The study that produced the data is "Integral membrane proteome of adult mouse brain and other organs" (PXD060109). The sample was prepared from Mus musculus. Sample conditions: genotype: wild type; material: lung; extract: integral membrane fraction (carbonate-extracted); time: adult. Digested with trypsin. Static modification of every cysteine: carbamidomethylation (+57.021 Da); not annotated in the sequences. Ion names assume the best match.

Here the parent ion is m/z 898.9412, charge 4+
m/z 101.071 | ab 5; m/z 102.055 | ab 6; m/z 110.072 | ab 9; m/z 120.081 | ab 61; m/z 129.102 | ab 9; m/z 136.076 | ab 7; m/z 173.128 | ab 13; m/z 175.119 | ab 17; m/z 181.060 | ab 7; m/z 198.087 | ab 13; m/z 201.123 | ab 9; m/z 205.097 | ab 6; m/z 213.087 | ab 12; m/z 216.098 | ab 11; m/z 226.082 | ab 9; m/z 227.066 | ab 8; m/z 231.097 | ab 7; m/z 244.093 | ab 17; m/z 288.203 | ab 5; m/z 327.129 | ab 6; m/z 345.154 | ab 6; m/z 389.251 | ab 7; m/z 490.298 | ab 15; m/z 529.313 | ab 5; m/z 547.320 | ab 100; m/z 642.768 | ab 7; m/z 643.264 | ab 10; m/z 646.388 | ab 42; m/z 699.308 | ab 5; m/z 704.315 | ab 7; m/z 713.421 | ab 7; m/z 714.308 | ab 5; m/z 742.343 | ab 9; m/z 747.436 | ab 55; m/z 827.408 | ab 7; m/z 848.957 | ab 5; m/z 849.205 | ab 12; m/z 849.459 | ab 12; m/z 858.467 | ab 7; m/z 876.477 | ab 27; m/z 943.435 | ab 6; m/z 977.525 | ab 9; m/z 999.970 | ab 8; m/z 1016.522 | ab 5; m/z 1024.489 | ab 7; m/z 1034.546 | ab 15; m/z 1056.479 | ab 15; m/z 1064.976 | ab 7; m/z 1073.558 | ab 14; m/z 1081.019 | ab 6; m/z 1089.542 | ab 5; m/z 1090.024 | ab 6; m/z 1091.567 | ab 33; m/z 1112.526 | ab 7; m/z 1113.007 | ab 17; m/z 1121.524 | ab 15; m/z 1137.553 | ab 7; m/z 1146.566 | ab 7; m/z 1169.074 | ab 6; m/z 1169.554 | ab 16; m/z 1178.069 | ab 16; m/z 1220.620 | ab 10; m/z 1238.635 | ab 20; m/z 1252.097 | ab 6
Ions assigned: 175.119 is y1; 288.203 is y2; 389.251 is y3; 490.298 is y4; 547.320 is y5; 646.388 is y6; 747.436 is y7; 876.477 is y8; 977.525 is y9; 1034.546 is y10; 1091.567 is y11; 1238.635 is y12; 244.093 is b2; 1064.976 is b18^2; 1121.524 is b19^2; 1178.069 is b20^2; 529.313 is y5-H2O; 1073.558 is y11-H2O; 1220.620 is y12-H2O; 849.459 is y16-H2O^2; 226.082 is b2-H2O; 227.066 is b2-NH3; 642.768 is b11-H2O^2; 643.264 is b11-NH3^2; 699.308 is b12-H2O^2; 1113.007 is b19-NH3^2; 1169.554 is b20-NH3^2; 101.071 is a1; 216.098 is a2; 173.128 is int. LS-CO; 201.123 is int. LS; 205.097 is int. FG; 213.087 is int. DP; 231.097 is int. TE; 102.055 is immonium E; 110.072 is immonium H; 120.081 is immonium F
Best match: QDPLSHFNM[Oxidation]DTLLM[Oxidation]TTHNLLFGGTETVGTTLR 99%
Modifications: oxidation on M9 and oxidation on M14; Precursor error: +0.5 ppm; Share of listed intensity explained: 77%; Backbone bonds with an ion: 15 of 31; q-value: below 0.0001